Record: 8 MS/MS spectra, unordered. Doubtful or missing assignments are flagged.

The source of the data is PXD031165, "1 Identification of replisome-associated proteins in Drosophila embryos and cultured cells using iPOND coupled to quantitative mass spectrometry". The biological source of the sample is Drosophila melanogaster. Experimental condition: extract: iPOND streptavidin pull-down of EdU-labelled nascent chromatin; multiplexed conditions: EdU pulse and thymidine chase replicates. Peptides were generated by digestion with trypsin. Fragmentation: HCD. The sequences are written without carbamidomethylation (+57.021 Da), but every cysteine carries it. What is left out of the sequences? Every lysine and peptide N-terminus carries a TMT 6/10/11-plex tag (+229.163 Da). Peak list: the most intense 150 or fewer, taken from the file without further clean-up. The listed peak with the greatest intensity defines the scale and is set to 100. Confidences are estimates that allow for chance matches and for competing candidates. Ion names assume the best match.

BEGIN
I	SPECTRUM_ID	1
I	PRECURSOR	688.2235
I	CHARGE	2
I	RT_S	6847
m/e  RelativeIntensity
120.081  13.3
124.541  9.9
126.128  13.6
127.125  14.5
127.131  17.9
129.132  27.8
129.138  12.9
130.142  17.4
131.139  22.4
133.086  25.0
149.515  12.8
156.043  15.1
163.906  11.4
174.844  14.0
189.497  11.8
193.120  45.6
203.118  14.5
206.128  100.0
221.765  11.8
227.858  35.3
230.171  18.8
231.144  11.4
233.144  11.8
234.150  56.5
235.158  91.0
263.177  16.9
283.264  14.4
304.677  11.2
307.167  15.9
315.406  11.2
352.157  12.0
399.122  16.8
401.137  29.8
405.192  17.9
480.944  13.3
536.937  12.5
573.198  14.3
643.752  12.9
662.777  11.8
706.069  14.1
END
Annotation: nothing assigned
Match: not identified
Observed mass: 1374.432 Da

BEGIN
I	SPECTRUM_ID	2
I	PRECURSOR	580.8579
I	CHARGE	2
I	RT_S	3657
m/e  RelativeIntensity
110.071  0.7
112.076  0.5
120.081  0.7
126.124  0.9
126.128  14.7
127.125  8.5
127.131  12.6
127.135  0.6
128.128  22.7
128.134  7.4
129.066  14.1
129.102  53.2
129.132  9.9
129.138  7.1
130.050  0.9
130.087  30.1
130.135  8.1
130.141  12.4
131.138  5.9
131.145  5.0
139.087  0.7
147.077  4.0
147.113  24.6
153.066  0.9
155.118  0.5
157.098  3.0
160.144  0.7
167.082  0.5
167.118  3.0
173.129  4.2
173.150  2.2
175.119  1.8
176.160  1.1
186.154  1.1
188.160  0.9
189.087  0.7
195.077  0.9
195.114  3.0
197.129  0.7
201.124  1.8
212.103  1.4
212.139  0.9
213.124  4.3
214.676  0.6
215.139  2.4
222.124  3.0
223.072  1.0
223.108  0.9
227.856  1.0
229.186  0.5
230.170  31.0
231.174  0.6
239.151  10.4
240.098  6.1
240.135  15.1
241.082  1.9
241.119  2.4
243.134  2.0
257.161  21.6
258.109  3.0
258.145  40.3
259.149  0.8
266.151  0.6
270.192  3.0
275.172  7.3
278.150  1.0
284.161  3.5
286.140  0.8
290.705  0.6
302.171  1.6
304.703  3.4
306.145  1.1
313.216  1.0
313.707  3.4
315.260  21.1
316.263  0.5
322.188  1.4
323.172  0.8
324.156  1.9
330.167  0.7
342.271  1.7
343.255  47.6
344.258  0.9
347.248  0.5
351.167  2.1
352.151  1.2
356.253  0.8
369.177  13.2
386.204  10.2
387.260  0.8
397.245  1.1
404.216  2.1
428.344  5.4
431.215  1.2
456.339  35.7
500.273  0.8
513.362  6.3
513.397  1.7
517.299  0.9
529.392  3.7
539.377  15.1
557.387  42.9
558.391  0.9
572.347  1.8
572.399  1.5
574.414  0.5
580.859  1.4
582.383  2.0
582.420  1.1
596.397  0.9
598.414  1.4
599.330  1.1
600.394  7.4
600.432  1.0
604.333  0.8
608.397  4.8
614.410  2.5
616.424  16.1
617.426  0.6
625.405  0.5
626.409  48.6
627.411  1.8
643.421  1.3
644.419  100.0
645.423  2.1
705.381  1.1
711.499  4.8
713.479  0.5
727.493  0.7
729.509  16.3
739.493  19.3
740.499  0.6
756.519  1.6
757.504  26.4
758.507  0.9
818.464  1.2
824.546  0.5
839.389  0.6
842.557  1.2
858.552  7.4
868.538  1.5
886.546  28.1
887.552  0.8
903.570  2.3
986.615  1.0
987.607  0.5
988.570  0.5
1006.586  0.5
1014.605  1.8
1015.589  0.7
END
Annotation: nothing assigned
Match: unidentified
Observed mass: 1159.701 Da

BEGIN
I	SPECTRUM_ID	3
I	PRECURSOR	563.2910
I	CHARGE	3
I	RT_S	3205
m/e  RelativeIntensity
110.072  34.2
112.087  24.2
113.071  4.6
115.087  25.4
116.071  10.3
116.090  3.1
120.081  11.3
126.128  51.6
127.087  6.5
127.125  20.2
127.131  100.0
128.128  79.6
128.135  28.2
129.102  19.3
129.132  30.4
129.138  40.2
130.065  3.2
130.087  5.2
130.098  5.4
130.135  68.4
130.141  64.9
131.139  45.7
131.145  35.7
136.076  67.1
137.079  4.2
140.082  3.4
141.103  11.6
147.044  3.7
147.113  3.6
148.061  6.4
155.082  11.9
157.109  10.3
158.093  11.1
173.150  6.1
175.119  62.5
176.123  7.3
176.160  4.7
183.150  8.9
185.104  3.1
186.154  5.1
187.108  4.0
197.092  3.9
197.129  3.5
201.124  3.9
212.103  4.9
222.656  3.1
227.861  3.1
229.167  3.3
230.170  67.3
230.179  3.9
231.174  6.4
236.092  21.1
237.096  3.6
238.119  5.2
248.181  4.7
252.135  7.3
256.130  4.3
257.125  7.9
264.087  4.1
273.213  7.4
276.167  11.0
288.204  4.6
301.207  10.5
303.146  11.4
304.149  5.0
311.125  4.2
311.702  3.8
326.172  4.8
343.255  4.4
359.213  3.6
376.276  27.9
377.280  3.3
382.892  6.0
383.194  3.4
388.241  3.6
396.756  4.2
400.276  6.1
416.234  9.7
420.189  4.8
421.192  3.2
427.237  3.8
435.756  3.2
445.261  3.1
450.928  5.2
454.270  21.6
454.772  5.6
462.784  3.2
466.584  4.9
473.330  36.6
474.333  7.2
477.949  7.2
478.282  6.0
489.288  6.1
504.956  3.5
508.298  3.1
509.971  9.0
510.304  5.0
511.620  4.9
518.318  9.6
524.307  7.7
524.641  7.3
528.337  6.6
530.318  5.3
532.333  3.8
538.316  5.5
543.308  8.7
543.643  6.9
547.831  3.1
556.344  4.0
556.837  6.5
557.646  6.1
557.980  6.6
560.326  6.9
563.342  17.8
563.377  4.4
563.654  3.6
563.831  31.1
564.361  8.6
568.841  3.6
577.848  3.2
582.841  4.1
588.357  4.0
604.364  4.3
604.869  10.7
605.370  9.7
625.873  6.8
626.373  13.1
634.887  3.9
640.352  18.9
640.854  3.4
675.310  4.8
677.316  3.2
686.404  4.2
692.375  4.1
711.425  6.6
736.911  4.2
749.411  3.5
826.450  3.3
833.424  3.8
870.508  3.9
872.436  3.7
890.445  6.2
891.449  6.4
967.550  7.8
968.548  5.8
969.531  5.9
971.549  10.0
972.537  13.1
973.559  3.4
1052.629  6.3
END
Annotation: nothing assigned
Match: unknown
Observed mass: 1686.851 Da

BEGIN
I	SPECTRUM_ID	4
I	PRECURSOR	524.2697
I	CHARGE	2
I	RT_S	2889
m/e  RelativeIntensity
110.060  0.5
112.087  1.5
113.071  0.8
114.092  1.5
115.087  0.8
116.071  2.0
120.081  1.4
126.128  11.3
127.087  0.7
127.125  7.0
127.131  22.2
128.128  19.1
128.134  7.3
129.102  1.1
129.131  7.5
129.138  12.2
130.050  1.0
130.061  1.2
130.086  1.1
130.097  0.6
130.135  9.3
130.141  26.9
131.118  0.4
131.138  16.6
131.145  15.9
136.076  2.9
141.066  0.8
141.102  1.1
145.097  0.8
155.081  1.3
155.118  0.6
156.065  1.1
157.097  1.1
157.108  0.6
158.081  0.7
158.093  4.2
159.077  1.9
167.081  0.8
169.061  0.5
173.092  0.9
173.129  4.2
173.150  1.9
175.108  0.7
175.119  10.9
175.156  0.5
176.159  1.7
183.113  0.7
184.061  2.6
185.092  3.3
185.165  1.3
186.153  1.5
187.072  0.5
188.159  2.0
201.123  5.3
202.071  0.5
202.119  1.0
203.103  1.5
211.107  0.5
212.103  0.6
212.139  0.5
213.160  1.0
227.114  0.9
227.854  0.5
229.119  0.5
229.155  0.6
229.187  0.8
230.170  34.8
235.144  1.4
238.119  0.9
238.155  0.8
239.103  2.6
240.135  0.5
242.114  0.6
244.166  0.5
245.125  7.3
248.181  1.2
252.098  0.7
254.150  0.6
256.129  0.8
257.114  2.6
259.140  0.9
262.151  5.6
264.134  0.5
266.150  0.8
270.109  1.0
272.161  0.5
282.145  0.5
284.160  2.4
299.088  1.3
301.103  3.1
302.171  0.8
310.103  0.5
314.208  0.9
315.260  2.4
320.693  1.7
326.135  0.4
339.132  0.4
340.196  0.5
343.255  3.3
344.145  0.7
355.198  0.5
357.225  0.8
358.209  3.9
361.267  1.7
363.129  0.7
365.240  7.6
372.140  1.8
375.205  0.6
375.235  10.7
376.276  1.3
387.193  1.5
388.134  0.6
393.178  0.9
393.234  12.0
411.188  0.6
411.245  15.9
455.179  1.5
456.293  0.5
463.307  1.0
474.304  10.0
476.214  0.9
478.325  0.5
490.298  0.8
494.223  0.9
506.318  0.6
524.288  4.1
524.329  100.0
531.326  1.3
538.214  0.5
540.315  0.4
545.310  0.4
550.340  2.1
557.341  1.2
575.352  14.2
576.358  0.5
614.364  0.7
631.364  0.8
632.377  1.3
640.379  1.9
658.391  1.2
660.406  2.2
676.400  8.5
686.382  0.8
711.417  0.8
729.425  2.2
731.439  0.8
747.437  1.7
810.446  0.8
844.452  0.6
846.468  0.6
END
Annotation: nothing assigned
Match: unknown
Observed mass: 1046.525 Da

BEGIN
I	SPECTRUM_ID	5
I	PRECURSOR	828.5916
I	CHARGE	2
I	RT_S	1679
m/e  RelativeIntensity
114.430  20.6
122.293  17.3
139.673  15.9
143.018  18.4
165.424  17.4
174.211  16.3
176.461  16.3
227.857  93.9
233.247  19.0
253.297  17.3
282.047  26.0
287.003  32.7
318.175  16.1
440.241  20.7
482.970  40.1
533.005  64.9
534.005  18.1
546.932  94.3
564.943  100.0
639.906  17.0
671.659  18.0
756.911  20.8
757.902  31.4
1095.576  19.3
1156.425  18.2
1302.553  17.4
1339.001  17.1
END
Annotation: nothing assigned
Match: none found
Observed mass: 1655.169 Da

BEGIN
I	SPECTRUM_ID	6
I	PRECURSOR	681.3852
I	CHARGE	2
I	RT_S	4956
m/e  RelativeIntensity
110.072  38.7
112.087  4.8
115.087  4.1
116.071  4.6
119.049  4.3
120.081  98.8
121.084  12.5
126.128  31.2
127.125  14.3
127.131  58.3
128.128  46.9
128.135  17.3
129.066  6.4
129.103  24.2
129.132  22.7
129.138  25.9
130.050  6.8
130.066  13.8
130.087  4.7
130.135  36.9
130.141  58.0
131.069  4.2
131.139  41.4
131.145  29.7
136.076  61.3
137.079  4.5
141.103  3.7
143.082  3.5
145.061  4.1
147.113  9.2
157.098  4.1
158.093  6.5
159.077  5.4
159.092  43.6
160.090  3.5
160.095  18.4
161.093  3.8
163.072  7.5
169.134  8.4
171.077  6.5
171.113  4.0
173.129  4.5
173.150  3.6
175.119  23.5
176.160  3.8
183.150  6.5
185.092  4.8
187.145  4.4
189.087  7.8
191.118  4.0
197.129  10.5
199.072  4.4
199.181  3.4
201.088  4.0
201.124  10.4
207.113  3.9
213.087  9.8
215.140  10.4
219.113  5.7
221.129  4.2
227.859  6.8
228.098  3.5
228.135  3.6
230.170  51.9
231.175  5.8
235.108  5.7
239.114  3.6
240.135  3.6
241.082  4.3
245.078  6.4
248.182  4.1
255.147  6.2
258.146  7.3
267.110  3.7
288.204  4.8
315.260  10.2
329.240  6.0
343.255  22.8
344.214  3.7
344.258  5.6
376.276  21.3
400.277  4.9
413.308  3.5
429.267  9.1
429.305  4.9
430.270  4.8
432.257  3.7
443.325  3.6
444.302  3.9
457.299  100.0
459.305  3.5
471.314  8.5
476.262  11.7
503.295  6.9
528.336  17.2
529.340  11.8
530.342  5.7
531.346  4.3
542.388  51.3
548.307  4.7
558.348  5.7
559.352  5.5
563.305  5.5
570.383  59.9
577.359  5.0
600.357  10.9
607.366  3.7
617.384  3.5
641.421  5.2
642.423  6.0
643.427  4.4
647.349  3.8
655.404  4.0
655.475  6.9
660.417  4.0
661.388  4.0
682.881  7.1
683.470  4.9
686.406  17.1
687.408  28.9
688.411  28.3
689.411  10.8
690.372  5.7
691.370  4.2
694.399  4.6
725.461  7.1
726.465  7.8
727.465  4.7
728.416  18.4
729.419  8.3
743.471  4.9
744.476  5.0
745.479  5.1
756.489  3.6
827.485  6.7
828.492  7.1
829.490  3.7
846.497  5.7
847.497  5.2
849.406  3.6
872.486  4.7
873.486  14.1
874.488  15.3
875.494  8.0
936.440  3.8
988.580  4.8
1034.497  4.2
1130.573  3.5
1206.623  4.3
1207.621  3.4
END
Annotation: nothing assigned
Match: unassigned
Observed mass: 1360.756 Da

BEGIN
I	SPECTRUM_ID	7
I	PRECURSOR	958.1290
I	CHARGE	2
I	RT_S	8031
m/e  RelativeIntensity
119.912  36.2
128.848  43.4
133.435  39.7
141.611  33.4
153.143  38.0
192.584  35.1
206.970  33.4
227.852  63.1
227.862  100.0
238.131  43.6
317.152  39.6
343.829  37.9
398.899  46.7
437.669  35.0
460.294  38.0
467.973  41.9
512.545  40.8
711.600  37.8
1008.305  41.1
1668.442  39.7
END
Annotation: nothing assigned
Match: no reliable match
Observed mass: 1914.243 Da

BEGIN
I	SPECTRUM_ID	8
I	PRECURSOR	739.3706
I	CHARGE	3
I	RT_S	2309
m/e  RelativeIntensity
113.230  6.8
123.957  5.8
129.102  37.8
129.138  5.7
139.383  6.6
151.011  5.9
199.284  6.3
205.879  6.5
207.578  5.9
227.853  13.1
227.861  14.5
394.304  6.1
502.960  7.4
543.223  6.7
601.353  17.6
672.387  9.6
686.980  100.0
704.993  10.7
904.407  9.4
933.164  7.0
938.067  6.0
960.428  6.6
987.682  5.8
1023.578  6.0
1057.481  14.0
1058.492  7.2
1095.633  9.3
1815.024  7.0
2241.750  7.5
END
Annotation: nothing assigned
Match: unknown
Observed mass: 2215.090 Da